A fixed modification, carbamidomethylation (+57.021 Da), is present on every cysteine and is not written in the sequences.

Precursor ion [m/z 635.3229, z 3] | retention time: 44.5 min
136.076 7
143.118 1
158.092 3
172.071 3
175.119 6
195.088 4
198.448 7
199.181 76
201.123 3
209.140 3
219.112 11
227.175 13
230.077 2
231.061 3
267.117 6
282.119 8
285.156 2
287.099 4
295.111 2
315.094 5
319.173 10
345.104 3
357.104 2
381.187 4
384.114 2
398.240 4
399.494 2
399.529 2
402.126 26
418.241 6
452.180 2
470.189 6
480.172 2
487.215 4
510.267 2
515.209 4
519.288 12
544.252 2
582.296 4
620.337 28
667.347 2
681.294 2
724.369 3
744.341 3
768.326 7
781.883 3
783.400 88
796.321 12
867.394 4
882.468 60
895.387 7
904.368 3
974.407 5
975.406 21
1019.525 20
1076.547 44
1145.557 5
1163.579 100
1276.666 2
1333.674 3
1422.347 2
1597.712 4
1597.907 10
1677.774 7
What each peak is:
* 175.119 = y1
* 319.173 = y3
* 418.241 = y4
* 519.288 = y5
* 620.337 = y6
* 783.400 = y7
* 882.468 = y8
* 1019.525 = y9
* 510.267 = y9 2+
* 1076.547 = y10
* 1163.579 = y11
* 582.296 = y11 2+
* 1276.666 = y12
* 1333.674 = y13
* 667.347 = y13 2+
* 724.369 = y14 2+
* 781.883 = y15 2+
* 1677.774 = y16
* 227.175 = b2
* 158.092 = y1-NH3
* 199.181 = a2
* 172.071 = internal-NG
* 195.088 = internal-GH
* 201.123 = internal-IS
* 230.077 = internal-DN
* 231.061 = internal-DD
* 282.119 = internal-SGH
* 285.156 = internal-NGI
* 287.099 = internal-DNG
* 345.104 = internal-DDN
* 381.187 = internal-SGHV
* 402.126 = internal-DDNG
* 136.076 = immonium Y
Putative peptide: LIDDNGISGHVYTTVSGR
Reliability: 99%
Mods: none | Formula: C81H130N24O29 | Calculated monoisotopic mass: 1902.9436 Da | Error: +1.7 ppm | Matched intensity: 79% | Protein's organism: Schistosoma mansoni

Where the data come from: This one is from Schistosoma mansoni. Sample conditions: material: esophageal fragment; time: adult, 45 days after mouse infection. Enzyme used for proteolysis: trypsin.